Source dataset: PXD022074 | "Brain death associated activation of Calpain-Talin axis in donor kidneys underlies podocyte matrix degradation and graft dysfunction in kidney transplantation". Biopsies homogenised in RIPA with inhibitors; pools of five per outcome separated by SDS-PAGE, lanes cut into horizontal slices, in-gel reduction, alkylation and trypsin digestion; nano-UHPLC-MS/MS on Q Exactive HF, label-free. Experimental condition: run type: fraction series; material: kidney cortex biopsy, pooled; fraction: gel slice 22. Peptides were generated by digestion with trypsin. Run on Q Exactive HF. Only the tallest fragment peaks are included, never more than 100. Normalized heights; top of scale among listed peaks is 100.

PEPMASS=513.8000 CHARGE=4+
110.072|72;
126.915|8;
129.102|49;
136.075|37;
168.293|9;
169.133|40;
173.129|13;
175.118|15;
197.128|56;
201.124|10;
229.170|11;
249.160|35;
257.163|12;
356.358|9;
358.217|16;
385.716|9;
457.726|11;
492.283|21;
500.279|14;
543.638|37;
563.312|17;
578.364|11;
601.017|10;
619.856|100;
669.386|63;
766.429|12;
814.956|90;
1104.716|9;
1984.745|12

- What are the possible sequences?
  KPVVPGHVLVC[Carbamidomethyl]PLRPVER - 0.90

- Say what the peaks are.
  175.118 y1, 500.279 y4, 257.163 y6(3+), 563.312 y9(2+), 619.856 y10(2+), 669.386 y11(2+), 492.283 y12(3+), 766.429 y13(2+), 814.956 y14(2+), 543.638 y14(3+), 578.364 b6, 358.217 b7(2+), 169.133 internal-PV-CO, 197.128 internal-PV, 110.072 immonium H

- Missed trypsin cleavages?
  None present.

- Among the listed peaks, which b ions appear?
  b6 and b7.

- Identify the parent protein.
  Bis(5'-adenosyl)-triphosphatase (FHIT, P49789), residues 29 to 46.

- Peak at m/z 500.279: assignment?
  It is y4 at m/z 500.279: the last 4 residues (PVER), charge 1+.